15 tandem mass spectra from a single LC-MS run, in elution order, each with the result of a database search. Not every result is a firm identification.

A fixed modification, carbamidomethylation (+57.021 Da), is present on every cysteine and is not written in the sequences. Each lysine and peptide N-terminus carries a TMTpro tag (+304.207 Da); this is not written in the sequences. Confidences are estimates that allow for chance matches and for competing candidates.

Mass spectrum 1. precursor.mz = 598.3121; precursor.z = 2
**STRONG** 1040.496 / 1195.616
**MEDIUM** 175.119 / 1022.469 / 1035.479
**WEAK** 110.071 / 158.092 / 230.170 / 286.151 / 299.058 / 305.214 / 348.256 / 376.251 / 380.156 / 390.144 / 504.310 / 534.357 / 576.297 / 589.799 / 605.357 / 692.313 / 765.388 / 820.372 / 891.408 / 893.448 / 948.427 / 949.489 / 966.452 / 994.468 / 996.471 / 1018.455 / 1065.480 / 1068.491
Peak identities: 158.092 = y1-NH3, 175.119 = y1, 286.151 = y2-NH3, 305.214 = intact tag, 348.256 = a1, 376.251 = b1, 504.310 = b2, 589.799 = precursor-NH3(2+), 605.357 = b3, 692.313 = y5, 765.388 = b4, 820.372 = y6, 893.448 = b5, 1195.616 = precursor
What it could be:
* AQTCQQR (fairly high, 90%)

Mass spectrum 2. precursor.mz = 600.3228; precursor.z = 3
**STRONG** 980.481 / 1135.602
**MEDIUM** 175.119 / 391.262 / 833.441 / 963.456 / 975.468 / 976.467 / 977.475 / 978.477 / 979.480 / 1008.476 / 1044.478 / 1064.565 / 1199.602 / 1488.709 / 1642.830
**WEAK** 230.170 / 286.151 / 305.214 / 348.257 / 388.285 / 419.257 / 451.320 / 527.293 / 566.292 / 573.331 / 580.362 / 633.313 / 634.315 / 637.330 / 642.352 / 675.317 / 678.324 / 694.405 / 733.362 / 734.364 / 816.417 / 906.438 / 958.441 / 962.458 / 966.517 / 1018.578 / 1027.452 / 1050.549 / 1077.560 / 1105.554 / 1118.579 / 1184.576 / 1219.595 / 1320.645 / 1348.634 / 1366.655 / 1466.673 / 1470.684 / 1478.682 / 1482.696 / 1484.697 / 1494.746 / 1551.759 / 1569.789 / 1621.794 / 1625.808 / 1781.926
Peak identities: 305.214 = intact tag, 451.320 = y1, 580.362 = y2, 694.405 = y3, 816.417 = b4-NH3, 833.441 = b4, 966.517 = y6, 1077.560 = a7, 1105.554 = b7, 1219.595 = b8, 1320.645 = y9-H2O, 1348.634 = b9
What it could be:
* RQEDSGQNEK (fairly high, 90%)

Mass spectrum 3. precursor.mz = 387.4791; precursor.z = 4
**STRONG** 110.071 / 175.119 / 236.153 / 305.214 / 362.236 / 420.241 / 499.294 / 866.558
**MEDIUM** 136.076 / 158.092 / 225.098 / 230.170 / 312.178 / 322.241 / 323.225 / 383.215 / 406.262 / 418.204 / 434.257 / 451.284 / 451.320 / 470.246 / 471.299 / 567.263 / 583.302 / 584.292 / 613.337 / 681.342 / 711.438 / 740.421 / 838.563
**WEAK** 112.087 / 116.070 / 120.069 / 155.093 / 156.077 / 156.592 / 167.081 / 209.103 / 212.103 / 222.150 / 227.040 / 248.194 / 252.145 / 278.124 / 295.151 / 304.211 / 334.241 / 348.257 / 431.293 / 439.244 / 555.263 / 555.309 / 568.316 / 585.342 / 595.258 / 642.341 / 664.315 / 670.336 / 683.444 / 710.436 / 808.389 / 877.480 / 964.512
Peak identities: 110.071 = imm(H), 112.087 = imm(R-NH3), 156.592 = y2(2+), 158.092 = y1-NH3, 175.119 = y1, 295.151 = y2-NH3, 305.214 = intact tag, 312.178 = y2, 383.215 = y3, 406.262 = a1, 434.257 = b1, 470.246 = y4, 567.263 = y5-NH3, 584.292 = y5, 664.315 = y6-NH3, 681.342 = y6, 838.563 = a2, 866.558 = b2
What it could be:
* EKPNSAHR (high, 99%)

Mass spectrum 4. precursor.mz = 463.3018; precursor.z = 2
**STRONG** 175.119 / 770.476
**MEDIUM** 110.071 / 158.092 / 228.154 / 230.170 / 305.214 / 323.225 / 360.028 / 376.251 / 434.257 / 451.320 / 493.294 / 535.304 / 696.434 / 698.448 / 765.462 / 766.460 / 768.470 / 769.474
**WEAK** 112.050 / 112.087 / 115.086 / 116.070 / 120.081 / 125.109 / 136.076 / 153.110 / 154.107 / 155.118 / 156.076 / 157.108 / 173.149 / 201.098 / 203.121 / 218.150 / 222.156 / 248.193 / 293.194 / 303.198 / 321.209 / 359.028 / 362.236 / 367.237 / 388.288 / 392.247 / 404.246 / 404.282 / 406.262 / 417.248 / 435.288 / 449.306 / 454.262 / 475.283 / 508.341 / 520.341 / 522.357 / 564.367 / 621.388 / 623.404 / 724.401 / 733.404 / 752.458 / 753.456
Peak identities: no assignments
What it could be: not identified

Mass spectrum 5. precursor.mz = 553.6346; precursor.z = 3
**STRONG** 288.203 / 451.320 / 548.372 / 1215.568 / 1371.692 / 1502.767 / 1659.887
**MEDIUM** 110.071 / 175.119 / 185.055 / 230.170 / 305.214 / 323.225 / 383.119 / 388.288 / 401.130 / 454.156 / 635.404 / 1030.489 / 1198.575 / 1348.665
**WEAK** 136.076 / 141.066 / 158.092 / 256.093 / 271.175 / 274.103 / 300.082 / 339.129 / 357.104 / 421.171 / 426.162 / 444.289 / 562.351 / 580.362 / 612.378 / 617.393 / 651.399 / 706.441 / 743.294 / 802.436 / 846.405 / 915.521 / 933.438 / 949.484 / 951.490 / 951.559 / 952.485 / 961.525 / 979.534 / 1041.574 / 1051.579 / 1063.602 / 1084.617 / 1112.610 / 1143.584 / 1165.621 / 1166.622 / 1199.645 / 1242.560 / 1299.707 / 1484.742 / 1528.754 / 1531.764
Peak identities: 158.092 = y1-NH3, 175.119 = y1, 271.175 = y2-NH3, 288.203 = y2, 305.214 = intact tag, 612.378 = b3-NH3, 846.405 = y10, 933.438 = y11, 1030.489 = y12, 1041.574 = b9, 1084.617 = a10, 1112.610 = b10, 1198.575 = y14, 1199.645 = b11, 1371.692 = b13
What it could be:
* RPAPSGGGGASGDLR (high, 99%)

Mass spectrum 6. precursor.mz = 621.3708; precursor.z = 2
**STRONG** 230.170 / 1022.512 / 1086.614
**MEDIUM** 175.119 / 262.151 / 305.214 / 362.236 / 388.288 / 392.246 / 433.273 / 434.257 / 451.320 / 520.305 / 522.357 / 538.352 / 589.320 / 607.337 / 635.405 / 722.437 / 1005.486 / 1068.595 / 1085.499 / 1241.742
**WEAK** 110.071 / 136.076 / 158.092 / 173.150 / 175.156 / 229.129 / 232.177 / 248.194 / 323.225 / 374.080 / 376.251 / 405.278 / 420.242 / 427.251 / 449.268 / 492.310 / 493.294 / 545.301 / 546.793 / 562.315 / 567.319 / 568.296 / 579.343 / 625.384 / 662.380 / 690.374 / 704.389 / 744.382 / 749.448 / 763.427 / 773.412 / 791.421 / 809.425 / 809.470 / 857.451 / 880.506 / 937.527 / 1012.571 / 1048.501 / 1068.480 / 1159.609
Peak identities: 305.214 = intact tag, 362.236 = b1, 405.278 = a2, 433.273 = b2, 451.320 = y1, 492.310 = a3, 520.305 = b3, 538.352 = y2, 625.384 = y3, 704.389 = b5, 722.437 = y4, 763.427 = a6, 773.412 = b6-H2O, 791.421 = b6, 809.470 = y5, 880.506 = y6, 1241.742 = precursor
What it could be:
* GASPSSK (fairly high, 95%)

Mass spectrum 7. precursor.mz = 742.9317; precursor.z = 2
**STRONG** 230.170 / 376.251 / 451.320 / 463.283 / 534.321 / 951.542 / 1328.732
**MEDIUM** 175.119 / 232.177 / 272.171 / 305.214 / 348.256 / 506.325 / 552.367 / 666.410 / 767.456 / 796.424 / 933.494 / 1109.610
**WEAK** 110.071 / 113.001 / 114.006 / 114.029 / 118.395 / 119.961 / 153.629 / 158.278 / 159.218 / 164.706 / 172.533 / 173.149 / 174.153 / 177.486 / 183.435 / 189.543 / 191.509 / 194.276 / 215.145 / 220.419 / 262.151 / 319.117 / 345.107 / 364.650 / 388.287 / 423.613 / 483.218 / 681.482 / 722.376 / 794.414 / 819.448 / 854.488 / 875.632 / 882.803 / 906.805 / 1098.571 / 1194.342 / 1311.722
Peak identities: 305.214 = intact tag, 348.256 = a1, 376.251 = b1, 451.320 = y1, 463.283 = b2, 506.325 = a3, 534.321 = b3, 552.367 = y2, 666.410 = y3, 767.456 = y4, 819.448 = b6, 854.488 = y5, 933.494 = b7, 951.542 = y6, 1109.610 = y8
What it could be:
* ASAPSTNTK (high, 99%)

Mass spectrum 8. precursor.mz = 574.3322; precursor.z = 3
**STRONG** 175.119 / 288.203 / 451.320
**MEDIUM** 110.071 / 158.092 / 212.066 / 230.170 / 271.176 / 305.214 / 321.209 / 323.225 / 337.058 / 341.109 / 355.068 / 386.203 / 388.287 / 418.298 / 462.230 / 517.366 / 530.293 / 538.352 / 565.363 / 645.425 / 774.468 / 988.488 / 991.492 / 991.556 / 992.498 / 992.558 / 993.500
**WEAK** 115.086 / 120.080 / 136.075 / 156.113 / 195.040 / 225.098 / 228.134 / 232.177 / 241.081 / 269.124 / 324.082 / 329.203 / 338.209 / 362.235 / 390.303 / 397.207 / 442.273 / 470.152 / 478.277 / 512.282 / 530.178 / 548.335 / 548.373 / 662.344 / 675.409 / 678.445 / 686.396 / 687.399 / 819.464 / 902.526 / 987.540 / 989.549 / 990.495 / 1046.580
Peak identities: 110.071 = imm(H), 305.214 = intact tag, 329.203 = y3-H2O(2+), 338.209 = y3(2+), 390.303 = a1, 418.298 = b1, 451.320 = y1, 517.366 = b2, 538.352 = y2, 645.425 = b3, 675.409 = y3, 774.468 = b4, 819.464 = y5, 902.526 = b5, 1046.580 = b7
What it could be:
* LVQEQGSHSK (high, 99%)

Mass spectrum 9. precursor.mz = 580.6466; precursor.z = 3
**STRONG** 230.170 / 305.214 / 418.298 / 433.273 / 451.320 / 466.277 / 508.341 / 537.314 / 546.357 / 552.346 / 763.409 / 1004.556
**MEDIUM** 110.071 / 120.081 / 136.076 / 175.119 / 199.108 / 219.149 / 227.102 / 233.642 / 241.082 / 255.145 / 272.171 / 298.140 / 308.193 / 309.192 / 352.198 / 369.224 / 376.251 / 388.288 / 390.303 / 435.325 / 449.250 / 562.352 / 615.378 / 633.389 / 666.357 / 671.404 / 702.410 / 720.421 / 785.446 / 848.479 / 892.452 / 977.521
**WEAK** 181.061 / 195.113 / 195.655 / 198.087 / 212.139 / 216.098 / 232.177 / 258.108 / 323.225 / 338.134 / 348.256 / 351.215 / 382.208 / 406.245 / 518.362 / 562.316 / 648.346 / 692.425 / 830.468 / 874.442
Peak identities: 175.119 = y1, 195.113 = int. PP, 198.087 = int. QS-H2O, 199.108 = int. EP-CO, 216.098 = int. QS, 227.102 = int. EP, 233.642 = y4(2+), 255.145 = y2-NH3, 258.108 = int. QE, 272.171 = y2, 298.140 = int. PEA, 305.214 = intact tag, 351.215 = y3-H2O, 352.198 = y3-NH3, 369.224 = y3, 382.208 = y7(2+), 390.303 = a1, 418.298 = b1, 449.250 = y4-NH3, 466.277 = y4, 518.362 = a2, 537.314 = y5, 546.357 = b2, 615.378 = b3-H2O, 633.389 = b3, 648.346 = y6-H2O, 666.357 = y6, 692.425 = a4, 702.410 = b4-H2O, 720.421 = b4, 763.409 = y7, 830.468 = b5-H2O, 848.479 = b5, 874.442 = y8-H2O, 892.452 = y8, 977.521 = b6
What it could be:
* LQSSQEPEAPPPR (high, 99%)

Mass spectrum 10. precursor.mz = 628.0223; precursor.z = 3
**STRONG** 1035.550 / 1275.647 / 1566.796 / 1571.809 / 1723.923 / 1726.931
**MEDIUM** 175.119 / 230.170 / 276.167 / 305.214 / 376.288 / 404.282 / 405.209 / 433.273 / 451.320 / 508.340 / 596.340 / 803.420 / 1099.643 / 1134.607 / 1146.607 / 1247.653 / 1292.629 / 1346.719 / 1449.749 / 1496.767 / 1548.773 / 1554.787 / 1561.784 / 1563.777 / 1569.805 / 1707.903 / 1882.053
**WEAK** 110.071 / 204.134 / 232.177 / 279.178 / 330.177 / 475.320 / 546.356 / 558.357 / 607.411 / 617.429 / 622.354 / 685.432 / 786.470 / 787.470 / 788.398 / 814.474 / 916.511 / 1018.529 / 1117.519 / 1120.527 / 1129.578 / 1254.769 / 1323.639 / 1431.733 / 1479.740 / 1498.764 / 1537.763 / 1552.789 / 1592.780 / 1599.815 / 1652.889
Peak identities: 305.214 = intact tag, 433.273 = b1, 451.320 = y1, 508.340 = y2, 546.356 = b2, 607.411 = y3, 685.432 = b3-NH3, 814.474 = b4-NH3, 1129.578 = b7-NH3, 1146.607 = b7, 1247.653 = a8, 1275.647 = b8, 1431.733 = b10, 1882.053 = precursor
What it could be:
* QLREEGEEVGK (fairly high, 90%)

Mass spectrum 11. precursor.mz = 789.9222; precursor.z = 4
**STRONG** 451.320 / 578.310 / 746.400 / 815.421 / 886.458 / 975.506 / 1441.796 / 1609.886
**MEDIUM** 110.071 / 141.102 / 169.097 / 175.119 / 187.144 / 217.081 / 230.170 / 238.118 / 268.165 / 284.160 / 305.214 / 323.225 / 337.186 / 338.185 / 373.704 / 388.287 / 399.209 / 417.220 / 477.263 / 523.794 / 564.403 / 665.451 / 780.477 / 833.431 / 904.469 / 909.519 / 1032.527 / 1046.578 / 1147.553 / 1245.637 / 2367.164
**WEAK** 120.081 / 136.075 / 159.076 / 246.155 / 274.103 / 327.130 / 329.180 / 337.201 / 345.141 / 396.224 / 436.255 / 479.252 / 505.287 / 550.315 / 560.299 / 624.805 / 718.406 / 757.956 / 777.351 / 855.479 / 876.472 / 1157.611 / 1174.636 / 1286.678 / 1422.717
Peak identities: 110.071 = imm(H), 141.102 = int. PA-CO, 159.076 = int. AS, 169.097 = int. PA, 217.081 = int. DT, 268.165 = int. VPA, 274.103 = int. GDT, 284.160 = int. SVP, 305.214 = intact tag, 337.186 = int. PAPA, 345.141 = int. AGDT, 396.224 = int. PAVQ, 436.255 = int. PAPAV, 451.320 = y1, 477.263 = b2, 523.794 = y6(2+), 550.315 = a3, 560.299 = b3-H2O, 564.403 = y2, 578.310 = b3, 665.451 = y3, 718.406 = a5, 746.400 = b5, 780.477 = y4, 815.421 = b6-H2O, 833.431 = b6, 876.472 = a7, 886.458 = b7-H2O, 904.469 = b7, 909.519 = y5, 975.506 = b8, 1032.527 = b9, 1046.578 = y6, 1147.553 = b10, 1157.611 = y7-NH3, 1174.636 = y7, 1441.796 = y10, 1609.886 = y12
What it could be:
* GDTPASAAGDTLSVPAPAVQHEDTIK (high, 99%)

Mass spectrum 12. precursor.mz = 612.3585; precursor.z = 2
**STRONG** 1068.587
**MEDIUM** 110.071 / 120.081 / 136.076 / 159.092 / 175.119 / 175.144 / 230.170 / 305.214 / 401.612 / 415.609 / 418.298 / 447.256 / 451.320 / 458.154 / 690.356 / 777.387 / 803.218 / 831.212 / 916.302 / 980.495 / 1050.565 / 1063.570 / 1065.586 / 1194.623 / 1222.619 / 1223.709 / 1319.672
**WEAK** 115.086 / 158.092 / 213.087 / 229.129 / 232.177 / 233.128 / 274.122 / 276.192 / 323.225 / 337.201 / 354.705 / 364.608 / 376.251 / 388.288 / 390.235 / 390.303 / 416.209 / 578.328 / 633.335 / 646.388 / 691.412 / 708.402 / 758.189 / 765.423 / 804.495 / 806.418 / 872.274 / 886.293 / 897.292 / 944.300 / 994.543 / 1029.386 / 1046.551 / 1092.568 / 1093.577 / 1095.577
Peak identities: 158.092 = y1-NH3, 175.119 = y1, 229.129 = y2-NH3, 305.214 = intact tag, 390.303 = a1, 418.298 = b1, 578.328 = b2, 646.388 = y6, 691.412 = b3, 804.495 = b4, 806.418 = y7, 1223.709 = precursor
What it could be:
* LCLLSSAR (fairly high, 90%)

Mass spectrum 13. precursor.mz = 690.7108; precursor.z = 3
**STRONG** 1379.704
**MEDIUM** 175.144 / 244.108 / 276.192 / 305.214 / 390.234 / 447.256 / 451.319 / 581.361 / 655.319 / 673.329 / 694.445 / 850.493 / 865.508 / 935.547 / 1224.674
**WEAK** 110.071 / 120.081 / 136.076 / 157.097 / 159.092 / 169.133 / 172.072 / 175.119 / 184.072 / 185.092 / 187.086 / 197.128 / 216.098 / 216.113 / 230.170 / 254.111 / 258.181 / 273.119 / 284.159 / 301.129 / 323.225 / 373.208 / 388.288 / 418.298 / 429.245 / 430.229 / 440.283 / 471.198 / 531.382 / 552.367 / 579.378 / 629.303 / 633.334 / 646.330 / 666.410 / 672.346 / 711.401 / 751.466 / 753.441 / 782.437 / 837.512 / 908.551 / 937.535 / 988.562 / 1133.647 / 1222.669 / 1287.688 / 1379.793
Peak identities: 110.071 = imm(H), 136.076 = imm(Y), 305.214 = intact tag, 418.298 = b1, 451.319 = y1, 531.382 = b2, 711.401 = y3, 782.437 = y4, 988.562 = b6
What it could be:
* ILLDNDHYAMEK (medium, 80%)
Probably co-isolated: YLLGNAPVSPSSQK [z=3] - 579.378 = y2, 581.361 = b2, 666.410 = y3, 694.445 = b3, 751.466 = b4, 753.441 = y4, 850.493 = y5, 865.508 = b5, 1133.647 = y8

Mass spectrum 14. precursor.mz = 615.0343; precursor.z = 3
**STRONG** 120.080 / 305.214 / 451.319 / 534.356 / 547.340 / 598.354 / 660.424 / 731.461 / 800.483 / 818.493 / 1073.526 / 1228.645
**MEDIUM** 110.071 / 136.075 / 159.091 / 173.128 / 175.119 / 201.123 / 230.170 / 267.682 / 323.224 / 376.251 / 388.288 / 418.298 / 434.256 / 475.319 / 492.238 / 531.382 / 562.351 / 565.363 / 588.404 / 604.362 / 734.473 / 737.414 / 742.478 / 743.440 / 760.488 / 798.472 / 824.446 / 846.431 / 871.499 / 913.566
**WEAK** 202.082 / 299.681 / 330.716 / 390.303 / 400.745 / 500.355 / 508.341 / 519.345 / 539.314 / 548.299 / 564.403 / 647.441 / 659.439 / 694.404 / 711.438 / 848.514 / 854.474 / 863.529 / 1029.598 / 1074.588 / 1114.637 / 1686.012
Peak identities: 267.682 = y2-CH4SO(2+), 299.681 = y2(2+), 305.214 = intact tag, 434.256 = b1, 451.319 = y1, 519.345 = a2, 534.356 = y2-CH4SO, 547.340 = b2, 598.354 = y2, 647.441 = y3-CH4SO, 660.424 = b3, 711.438 = y3, 731.461 = b4, 734.473 = y4-CH4SO, 798.472 = y4, 800.483 = b5-H2O, 818.493 = b5, 848.514 = y5-CH4SO, 913.566 = b6-H2O, 1114.637 = b8-H2O
What it could be:
* ELLASINSLM(+15.99)K (high, 99%)

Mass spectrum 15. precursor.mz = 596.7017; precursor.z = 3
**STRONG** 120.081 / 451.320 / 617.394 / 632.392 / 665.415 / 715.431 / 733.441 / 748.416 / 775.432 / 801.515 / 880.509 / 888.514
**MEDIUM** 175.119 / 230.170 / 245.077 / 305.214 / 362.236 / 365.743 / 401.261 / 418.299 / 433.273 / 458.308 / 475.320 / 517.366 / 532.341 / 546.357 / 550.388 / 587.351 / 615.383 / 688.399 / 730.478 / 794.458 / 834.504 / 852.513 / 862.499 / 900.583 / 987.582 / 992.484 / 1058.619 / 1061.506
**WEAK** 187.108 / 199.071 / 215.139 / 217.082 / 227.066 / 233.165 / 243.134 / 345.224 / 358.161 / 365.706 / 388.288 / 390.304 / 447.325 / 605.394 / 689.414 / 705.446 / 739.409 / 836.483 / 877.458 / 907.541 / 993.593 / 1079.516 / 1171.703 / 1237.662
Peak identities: 175.119 = y1, 305.214 = intact tag, 345.224 = y3, 433.273 = b1, 458.308 = y4, 546.357 = b2, 587.351 = y5, 617.394 = b3, 688.399 = y6, 730.478 = b4, 775.432 = y7, 801.515 = b5, 888.514 = y8, 900.583 = b6, 987.582 = y9, 1058.619 = y10, 1171.703 = y11
What it could be:
* QIALAVLSTELAVR (high, 99%)
Probably co-isolated: LVDTFLEDVK [z=3] - 451.320 = y1, 517.366 = b2, 550.388 = y2, 632.392 = b3, 665.415 = y3, 733.441 = b4, 794.458 = y4, 880.509 = b5, 907.541 = y5, 993.593 = b6, 1237.662 = b8

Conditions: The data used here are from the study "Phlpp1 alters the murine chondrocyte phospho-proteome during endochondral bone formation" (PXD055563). Species sampled: Mus musculus. Sample conditions: material: chondrocytes; extract: total protein (unenriched); fraction: 06. The proteins were cleaved with trypsin. Which instrument? Orbitrap Fusion Lumos.